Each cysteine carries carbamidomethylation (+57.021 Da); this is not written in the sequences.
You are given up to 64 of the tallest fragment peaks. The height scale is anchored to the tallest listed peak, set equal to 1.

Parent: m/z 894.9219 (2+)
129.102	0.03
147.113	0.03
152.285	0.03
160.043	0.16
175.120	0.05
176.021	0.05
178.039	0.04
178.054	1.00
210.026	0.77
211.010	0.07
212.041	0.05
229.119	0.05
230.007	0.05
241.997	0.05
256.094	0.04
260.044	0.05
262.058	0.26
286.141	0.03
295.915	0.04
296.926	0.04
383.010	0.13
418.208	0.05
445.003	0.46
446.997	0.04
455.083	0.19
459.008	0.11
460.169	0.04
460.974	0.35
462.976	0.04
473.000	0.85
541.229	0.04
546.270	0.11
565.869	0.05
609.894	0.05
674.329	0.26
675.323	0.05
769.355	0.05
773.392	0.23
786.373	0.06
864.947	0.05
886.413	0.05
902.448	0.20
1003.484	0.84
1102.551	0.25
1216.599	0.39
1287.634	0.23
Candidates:
1. LDGSEANVTEVQQNER, probability 0.99
Elemental formula: C71H117N23O31; Mass error: +0.4 ppm; Intensity explained: 35%; Order not shown by the fragments: L1-D2, S4-E5, N14-E15
Ion assignments:
175.120 y1
229.119 b2
286.141 b3
418.208 y3
546.270 y4
674.329 y5
773.392 y6
786.373 b8
886.413 parent-NH3 2+
902.448 y7
1003.484 y8
1102.551 y9
1216.599 y10
1287.634 y11

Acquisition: Proteolysis was carried out with trypsin. Acquisition was done on Q Exactive.